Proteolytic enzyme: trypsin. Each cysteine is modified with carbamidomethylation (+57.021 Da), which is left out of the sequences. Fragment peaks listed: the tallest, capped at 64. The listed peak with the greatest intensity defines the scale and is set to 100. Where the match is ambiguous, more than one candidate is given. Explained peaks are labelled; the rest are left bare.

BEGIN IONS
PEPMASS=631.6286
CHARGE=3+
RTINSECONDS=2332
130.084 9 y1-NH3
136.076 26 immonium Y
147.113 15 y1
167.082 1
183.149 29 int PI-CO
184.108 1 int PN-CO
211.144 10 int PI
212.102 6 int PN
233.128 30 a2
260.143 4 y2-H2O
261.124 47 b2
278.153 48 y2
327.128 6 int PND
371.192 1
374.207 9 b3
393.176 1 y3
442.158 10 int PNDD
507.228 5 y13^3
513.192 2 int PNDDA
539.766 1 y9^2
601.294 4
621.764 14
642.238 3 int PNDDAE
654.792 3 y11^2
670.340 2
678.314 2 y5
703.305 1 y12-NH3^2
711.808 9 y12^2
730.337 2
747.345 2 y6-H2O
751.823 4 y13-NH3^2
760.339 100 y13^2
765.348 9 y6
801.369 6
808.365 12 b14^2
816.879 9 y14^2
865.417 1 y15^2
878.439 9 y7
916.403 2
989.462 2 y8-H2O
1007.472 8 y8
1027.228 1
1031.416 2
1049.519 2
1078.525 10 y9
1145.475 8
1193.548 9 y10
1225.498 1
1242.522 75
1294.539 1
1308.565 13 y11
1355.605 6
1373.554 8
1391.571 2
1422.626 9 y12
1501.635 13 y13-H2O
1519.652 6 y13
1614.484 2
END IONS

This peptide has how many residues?
Length: 16 residues.

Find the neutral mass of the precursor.
1891.864 Da, from (m/z − 1.00728) × 3.

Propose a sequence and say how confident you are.
YPIPNDDAELSREDMK
ID confidence: 99%